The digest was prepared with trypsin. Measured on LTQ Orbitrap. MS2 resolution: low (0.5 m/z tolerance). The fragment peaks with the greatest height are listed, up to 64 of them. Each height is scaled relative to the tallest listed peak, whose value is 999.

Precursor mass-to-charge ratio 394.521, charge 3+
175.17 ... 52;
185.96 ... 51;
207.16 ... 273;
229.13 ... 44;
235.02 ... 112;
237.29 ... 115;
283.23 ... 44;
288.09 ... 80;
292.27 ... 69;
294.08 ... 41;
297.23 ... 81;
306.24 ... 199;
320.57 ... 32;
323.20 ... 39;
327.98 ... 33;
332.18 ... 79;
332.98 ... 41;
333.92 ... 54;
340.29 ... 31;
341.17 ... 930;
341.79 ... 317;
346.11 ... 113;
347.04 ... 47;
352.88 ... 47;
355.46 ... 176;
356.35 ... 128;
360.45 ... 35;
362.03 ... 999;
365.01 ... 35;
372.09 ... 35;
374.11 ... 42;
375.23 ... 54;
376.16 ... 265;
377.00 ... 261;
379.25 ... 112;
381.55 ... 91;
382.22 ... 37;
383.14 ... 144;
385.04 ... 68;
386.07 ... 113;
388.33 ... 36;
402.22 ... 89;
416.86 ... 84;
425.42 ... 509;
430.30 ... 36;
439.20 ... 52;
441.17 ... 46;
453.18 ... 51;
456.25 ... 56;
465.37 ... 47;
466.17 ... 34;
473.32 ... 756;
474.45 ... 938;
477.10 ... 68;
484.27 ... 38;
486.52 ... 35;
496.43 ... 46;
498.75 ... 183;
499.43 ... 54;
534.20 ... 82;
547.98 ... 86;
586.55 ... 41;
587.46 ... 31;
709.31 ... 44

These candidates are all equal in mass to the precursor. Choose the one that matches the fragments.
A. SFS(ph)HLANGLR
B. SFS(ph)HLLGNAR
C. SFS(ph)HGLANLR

C, i.e. SFS(ph)HGLANLR. A count of matched b and y ions gives 7 for A, 8 for B and 12 for C.

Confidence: 99%
Ion assignments:
175.17: y_1
207.16: a_2
235.02: b_2
237.29: y_4^2
288.09: y_2
306.24: b_6-H3PO4^2
341.79: b_7-H3PO4^2
346.11: b_6-H2O^2
355.46: b_6^2
362.03: precursor-H3PO4^3
374.11: a_3
402.22: y_3 or b_3
425.42: y_8-H3PO4^2
441.17: b_4-H3PO4
473.32: y_4
474.45: y_8^2
498.75: y_9-H3PO4^2
547.98: y_9^2
709.31: b_6